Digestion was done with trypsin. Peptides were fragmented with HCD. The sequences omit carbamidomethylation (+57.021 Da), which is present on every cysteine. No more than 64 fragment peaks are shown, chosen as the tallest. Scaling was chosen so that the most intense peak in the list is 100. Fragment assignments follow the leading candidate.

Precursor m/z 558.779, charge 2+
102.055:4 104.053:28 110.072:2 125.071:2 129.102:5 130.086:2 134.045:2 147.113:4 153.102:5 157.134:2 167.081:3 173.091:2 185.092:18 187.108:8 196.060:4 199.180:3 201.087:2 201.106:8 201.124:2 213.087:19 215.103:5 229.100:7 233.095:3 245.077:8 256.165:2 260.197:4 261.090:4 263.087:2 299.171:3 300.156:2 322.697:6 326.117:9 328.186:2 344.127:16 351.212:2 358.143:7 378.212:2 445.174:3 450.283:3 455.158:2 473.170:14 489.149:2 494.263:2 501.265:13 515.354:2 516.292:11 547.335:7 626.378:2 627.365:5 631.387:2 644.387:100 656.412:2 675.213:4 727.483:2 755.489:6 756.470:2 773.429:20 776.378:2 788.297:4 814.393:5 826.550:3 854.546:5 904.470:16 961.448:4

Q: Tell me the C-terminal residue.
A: Lysine [K].

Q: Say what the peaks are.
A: 147.113 (y1 +K), 450.283 (y3 +RF), 547.335 (y4 +P), 644.387 (y5 +P), 322.697 (y5²⁺), 773.429 (y6 +E), 904.470 (y7 +M), 501.265 (y8²⁺ +P), 213.087 (b2 +DP), 344.127 (b3 +M), 473.170 (b4 +E), 129.102 (y1-H2O), 130.086 (y1-NH3), 627.365 (y5-NH3), 378.212 (y6-H2O²⁺), 326.117 (b3-H2O), 455.158 (b4-H2O), 185.092 (a2), 445.174 (a4), 201.106 (internal PM-CO), 229.100 (internal PM), 233.095 (internal ME-CO), 261.090 (internal ME), 351.212 (internal PPR), 358.143 (internal PME), 102.055 (immonium E), 104.053 (immonium M)

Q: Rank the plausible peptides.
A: {"DPMEPPRFK": "very strong, 99%"}

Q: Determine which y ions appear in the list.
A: y1, y3, y4, y5, y6, y7 and y8.